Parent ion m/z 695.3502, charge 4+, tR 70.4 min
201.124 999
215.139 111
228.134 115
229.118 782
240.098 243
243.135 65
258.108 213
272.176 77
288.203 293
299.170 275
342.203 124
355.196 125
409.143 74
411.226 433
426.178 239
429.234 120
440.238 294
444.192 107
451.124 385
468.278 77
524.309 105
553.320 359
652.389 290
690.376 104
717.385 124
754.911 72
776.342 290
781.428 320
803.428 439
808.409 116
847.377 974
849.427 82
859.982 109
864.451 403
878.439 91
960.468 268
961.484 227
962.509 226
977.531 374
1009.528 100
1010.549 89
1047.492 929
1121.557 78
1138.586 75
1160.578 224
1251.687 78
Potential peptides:
1) EQWLNNM[+15.9949]QIPEKLEDLEVIQHR - high, 99%
Molecular formula: C121H192N34O39S
Theoretical neutral mass: 2777.3807 Da
Error: -3.2 ppm
Share of listed intensity explained: 29%
Protein's organism: Homo sapiens
Order not shown by the fragments: E1-Q2, L4-Q8, D15-L16, Q20-R22
Ion assignments: 240.10 [b2-H2O], 258.11 [b2], 342.20 [int LEV], 355.20 [int PEK], 426.18 [b3-H2O], 440.24 [y3], 444.19 [b3], 468.28 [int IPEK], 553.32 [y4], 652.39 [y5], 690.38 [y11 2+], 754.91 [y12 2+], 781.43 [y6], 803.43 [y13 2+], 859.98 [y14 2+], 1009.53 [y8], 1121.56 [y9-NH3], 1138.59 [y9], 1251.69 [y10]

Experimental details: Sample organism: Homo sapiens. Enzymatic digestion was performed using trypsin. Which instrument and fragmentation? Q Exactive HF and HCD.